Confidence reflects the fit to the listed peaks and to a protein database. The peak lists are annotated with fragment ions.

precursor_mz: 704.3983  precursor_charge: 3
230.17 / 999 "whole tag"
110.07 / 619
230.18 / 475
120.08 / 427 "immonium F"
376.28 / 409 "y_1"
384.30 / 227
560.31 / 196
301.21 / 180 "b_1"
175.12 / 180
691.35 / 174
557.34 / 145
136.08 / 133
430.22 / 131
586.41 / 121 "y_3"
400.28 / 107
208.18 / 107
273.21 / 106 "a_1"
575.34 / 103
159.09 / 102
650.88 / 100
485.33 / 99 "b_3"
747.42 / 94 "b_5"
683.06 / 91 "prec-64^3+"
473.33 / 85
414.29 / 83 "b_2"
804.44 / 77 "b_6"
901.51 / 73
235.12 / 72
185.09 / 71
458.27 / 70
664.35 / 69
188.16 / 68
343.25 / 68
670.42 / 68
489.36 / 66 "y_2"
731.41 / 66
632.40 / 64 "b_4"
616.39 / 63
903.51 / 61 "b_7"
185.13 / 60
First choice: [TMT6plex]-ALAFN[Deamidated]GVM[Oxidation]FGDRPLK[TMT6plex] - 99%
Modified residues: a TMT 6/10/11-plex tag on the N-terminus, deamidation on N5, oxidation on M8 and a TMT 6/10/11-plex tag on K15 | Monoisotopic mass: 2110.1651 Da | Explained intensity: 44% | Bonds covered: 10 of 14 | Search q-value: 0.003 | Protein match: Splicing regulatory glutamine/lysine-rich protein 1 (SREK1, Q8WXA9) | Protein's organism: Homo sapiens | Observed mass: 2110.173 Da | Order taken from the database: M8-R12

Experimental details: Sample source (organism): Homo sapiens. Protein cleavage by trypsin. Spectra were acquired by HCD fragmentation; the instrument was Q Exactive HF.